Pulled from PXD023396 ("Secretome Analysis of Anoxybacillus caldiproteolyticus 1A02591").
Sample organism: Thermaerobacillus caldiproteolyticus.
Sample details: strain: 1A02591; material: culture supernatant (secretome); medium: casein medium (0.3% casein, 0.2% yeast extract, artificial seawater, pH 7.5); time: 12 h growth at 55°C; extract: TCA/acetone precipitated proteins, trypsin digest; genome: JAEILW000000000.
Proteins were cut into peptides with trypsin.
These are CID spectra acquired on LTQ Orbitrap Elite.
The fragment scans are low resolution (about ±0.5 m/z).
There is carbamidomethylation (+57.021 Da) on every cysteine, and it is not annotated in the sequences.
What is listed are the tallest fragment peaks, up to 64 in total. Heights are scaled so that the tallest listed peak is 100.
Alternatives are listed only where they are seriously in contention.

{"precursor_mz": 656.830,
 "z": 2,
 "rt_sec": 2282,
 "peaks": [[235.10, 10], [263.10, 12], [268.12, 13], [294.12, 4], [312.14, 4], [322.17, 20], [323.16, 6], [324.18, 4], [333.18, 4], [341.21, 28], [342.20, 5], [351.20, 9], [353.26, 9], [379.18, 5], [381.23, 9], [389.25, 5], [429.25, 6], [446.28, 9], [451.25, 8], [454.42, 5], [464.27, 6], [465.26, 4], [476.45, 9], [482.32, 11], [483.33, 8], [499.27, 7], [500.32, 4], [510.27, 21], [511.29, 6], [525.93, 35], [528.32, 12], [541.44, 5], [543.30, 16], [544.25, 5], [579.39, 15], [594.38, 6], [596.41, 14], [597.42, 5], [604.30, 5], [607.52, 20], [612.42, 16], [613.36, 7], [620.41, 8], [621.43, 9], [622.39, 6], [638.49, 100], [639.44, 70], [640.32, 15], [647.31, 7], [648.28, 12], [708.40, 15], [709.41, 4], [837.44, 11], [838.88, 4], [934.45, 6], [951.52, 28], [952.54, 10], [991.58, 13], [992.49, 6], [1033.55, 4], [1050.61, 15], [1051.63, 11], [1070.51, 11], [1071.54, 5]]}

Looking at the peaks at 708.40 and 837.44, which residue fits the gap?
The observed gap, 129.04, agrees with the residue mass of glutamate (E), 129.04.

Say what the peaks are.
ion	m/z
y2	322.17
y3	451.25
y4	579.39
y5	708.40
y6	837.44
y7	951.52
y8	1050.61
y8(2+)	525.93
y9(2+)	607.52
b2	263.10
b8	991.58
y7-NH3	934.45
y8-NH3	1033.55
a2	235.10
y7(2+) or b4	476.45
y5 M+1	709.41
y7 M+1	952.54
b8 M+1	992.49
y8 M+1	1051.63

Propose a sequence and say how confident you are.
VYVNEEKEFR
Confidence: 0.99

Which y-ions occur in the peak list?
y2, y3, y4, y5, y6, y7, y8 and y9.

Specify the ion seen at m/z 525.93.
The peak at m/z 525.93 is the ion y8(2+), which here means the last 8 residues (VNEEKEFR), charge 2+.